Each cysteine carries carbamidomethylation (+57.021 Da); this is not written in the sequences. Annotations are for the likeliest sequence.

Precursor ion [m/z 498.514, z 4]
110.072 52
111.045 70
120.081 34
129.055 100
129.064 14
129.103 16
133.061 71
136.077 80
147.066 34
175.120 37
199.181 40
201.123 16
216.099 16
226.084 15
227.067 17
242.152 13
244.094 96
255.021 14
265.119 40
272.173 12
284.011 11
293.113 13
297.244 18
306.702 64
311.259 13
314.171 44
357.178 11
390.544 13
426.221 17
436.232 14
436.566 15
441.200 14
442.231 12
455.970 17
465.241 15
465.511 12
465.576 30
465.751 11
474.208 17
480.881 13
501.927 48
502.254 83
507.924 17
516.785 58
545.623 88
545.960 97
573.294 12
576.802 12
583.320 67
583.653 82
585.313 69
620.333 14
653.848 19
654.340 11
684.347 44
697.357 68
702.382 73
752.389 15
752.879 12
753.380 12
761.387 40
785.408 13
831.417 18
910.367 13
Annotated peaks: immonium H 110.072, immonium Y 136.077, y1 175.120, a2 216.099, b2-H2O 226.084, b2-NH3 227.067, internal-QL 242.152, b2 244.094, y2 272.173, y5++ 306.702, b3 357.178, y10+++ 390.544, y11+++ 436.232, y11+++ iso1 436.566, y12+++ 465.241, y13+++ 507.924, y9++ 516.785, y14+++ 545.623, y14+++ iso1 545.960, y10-NH3++ 576.802, y15+++ 583.320, y15+++ iso1 583.653, y10++ 585.313, y11++ 653.848, y12++ 697.357, y13-H2O++ 752.389, y13-NH3++ 752.879, y13-NH3++ iso1 753.380, y13++ 761.387
Best candidate: DQLIQSHHYAADAIRPR
Confidence in the match: 0.99
Mods: none
Explained intensity: 52%
Protein: Probable guanine nucleotide exchange factor MCF2L2 (MCF2L2, Q86YR7)
Taxon: Homo sapiens
Precursor neutral mass: 1990.027 Da

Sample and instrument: The sample material stems from Homo sapiens. Method used for fragmentation: HCD.